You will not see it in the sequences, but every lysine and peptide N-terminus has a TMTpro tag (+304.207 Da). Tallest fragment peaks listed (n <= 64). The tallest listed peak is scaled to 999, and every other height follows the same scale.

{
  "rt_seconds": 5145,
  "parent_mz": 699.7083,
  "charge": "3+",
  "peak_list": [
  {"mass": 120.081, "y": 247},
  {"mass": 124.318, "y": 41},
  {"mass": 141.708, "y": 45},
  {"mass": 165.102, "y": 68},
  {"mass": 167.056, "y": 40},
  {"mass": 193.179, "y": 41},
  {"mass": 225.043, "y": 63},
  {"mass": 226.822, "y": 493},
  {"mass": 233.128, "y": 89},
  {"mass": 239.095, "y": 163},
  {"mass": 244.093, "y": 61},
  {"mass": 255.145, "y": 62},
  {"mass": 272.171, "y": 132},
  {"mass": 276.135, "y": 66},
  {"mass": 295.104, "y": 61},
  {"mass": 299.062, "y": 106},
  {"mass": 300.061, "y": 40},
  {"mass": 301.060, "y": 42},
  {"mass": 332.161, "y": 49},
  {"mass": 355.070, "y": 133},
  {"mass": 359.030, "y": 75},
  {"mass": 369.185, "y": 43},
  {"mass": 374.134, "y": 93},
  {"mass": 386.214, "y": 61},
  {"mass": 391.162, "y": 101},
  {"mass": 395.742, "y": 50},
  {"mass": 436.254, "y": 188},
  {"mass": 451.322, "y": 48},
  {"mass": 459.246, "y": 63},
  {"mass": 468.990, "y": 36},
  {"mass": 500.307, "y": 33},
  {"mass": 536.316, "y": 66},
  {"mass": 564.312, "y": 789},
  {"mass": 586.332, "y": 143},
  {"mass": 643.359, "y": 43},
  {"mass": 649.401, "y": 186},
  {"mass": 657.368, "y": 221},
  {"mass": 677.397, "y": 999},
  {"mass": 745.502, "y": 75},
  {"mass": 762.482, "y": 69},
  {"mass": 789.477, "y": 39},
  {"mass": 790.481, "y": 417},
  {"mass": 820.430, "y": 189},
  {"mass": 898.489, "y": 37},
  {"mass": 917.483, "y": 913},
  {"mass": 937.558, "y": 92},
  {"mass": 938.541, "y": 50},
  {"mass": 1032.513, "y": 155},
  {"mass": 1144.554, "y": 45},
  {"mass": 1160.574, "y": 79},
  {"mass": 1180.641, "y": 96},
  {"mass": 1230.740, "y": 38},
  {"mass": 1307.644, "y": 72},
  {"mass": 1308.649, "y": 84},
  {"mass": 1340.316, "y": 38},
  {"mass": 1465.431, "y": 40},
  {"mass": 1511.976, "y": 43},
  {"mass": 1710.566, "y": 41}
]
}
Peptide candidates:
- MQIIFQDPYASLNPR (confidence 99%)
Modified residues: only the fixed ones
Error: -0.9 ppm
Share of listed intensity explained: 72%
Bond coverage: 12 of 14
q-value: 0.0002
From protein: ABC-type dipeptide transport system, ATPase component (dppD, Q6MNM5)
Position in protein: 394-408
Organism: Bdellovibrio bacteriovorus
Precursor neutral mass: 2096.103 Da
Order not fixed by the main ion series: S11-L12, P14-R15
Explained peaks: {"272.171": "y2", "386.214": "y3", "586.332": "y5", "657.368": "y6", "820.430": "y7", "917.483": "y8", "459.246": "y8++", "1032.513": "y9", "1160.574": "y10", "1307.644": "y11", "436.254": "b1", "564.312": "b2", "677.397": "b3", "790.481": "b4", "937.558": "b5", "1180.641": "b7", "255.145": "y2-NH3", "369.185": "y3-NH3", "536.316": "a2", "649.401": "a3", "762.482": "a4", "244.093": "internal-QD", "276.135": "internal-FQ", "332.161": "internal-PYA", "391.162": "internal-FQD", "120.081": "F immonium", "1308.649": "y11 iso1"}

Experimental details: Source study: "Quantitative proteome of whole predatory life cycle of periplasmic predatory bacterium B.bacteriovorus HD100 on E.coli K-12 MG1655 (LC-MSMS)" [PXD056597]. The origin of the sample is Bdellovibrio bacteriovorus HD100. The sample: strain: HD100 and K-12 MG1655; material: cell pellet; genotype: wild type; medium: Ca/HEPES buffer. Protease: trypsin. For these measurements the instrument was Orbitrap Fusion Lumos.